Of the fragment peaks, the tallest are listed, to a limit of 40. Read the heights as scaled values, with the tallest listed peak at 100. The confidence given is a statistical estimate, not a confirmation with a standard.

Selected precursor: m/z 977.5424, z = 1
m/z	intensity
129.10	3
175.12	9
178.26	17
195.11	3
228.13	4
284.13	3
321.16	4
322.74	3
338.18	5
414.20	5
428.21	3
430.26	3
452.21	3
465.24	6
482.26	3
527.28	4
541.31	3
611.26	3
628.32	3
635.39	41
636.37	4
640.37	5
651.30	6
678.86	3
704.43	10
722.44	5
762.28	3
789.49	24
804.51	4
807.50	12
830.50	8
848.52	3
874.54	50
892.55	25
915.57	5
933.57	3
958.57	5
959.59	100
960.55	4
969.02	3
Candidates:
1. GVADALLYR (secure, 99%)
PTMs: none
Molecular formula: C44H72N12O13
Theoretical neutral mass: 976.5342 Da
Backbone bonds with an ion: 6 of 8
Protein match: Cytochrome c oxidase subunit 7A2, mitochondrial (COX7A2, P14406)
Residues: 48-56
Protein's organism: Homo sapiens
Neutral mass: 976.535 Da
Order taken from the database: G1-A3
Matched peaks:
mz,ion
129.10,a2
175.12,y1
228.13,b3
338.18,y2
414.20,b5
527.28,b6
635.39,y5
640.37,b7

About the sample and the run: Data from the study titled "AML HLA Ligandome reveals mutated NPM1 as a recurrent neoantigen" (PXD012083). The material is from Homo sapiens. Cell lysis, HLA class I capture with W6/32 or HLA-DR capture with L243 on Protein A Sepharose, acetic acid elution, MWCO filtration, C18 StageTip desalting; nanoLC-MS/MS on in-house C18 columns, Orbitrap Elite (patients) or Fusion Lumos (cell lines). Recorded for this sample: clinical group: acute myeloid leukemia; extract: HLA-bound peptides (immunoprecipitation). Digestion protocol: none (no protease). Fragmentation = HCD.